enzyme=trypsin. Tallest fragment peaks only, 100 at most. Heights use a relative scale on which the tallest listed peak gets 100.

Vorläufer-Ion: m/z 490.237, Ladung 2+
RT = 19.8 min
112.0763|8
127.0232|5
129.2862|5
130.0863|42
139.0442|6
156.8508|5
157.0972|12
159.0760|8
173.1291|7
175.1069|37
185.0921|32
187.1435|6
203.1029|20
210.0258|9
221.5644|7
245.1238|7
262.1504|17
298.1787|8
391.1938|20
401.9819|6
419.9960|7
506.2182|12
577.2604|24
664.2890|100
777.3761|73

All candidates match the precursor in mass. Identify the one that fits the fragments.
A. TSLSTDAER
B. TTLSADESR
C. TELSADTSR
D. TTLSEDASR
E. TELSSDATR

B
Matches (b and y ions) = 0 for A, 7 for B, 1 for C, 5 for D and 0 for E.

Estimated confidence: almost certain
Peak assignments:
262.1504	y2
391.1938	y3
506.2182	y4
577.2604	y5
664.2890	y6
777.3761	y7
203.1029	b2
245.1238	y2-NH3
185.0921	b2-H2O
298.1787	b3-H2O
175.1069	a2
159.0760	internal SA